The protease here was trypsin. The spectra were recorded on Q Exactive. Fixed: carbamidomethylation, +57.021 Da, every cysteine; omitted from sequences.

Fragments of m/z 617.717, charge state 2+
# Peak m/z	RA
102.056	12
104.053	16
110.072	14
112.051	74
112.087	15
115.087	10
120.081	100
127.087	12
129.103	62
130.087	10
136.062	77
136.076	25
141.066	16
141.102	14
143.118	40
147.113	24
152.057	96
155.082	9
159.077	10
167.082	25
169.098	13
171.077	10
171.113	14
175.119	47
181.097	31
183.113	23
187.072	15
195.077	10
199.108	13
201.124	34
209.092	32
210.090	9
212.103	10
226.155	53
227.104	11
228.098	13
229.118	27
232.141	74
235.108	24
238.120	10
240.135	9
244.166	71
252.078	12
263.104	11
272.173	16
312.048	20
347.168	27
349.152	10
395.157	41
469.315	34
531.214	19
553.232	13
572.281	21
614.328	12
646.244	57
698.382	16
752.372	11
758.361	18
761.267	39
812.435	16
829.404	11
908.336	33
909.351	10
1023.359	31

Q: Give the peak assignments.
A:
175.119: y(1)
232.141: y(2)
347.168: y(3)
229.118: b(2)
531.214: y(5)-98
646.244: y(6)-98
761.267: y(7)-98
908.336: y(8)-98
1023.359: y(9)-98
201.124: a(2)
112.087: R-17 immonium
120.081: F immonium

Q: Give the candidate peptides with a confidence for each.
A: IDFDDS(+79.97)DDGR
Reliability: almost certain, 99%